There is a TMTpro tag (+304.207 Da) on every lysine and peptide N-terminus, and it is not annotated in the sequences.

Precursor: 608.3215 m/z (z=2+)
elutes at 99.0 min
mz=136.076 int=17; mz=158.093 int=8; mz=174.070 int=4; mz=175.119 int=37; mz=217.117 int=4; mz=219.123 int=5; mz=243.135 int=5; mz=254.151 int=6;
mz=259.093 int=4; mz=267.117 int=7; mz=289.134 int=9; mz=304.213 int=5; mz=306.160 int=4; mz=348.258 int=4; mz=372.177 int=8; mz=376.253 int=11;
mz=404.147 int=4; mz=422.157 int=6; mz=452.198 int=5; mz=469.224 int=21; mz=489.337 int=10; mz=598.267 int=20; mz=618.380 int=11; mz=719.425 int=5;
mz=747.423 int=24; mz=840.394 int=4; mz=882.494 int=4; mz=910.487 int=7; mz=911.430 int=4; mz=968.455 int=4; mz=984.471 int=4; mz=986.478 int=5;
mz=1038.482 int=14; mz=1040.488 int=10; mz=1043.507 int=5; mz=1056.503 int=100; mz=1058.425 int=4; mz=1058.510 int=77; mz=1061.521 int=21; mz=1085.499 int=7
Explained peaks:
  175.119 y1
  747.423 b4
  469.224 y3
  598.267 y4
  136.076 imm Y
  618.380 b3
  376.253 b1
  489.337 b2
  289.134 y2-17
  158.093 y1-17
  372.177 internal IEE
  910.487 b5
  422.157 internal EEY
  719.425 a4
  452.198 y3-17
  306.160 y2
  840.394 y6
  348.258 a1
  404.147 internal EEY-18
  882.494 a5
Peptide: AIEEYMR
Confidence in the match: 0.99
Calculated mass: 1214.6290 Da
Share of listed intensity explained: 43%
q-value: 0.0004
Source protein: Ras/Rap GTPase-activating protein SynGAP (Syngap1, F6SEU4)
Species: Mus musculus
Precursor neutral mass: 1214.628 Da
Order not shown by the fragments: none

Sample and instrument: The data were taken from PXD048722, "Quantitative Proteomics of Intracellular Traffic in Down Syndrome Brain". Taxon: Mus musculus. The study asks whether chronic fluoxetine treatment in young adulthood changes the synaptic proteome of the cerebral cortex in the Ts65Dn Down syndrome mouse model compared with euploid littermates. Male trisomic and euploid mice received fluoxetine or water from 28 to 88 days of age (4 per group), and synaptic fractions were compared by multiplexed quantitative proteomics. The sample: strain: Ts65Dn x B6C3F1 offspring; material: cerebral cortex synaptic fraction; extract: Triton-insoluble synaptic fraction. Enzyme: trypsin. Instrument for these spectra: Orbitrap Fusion.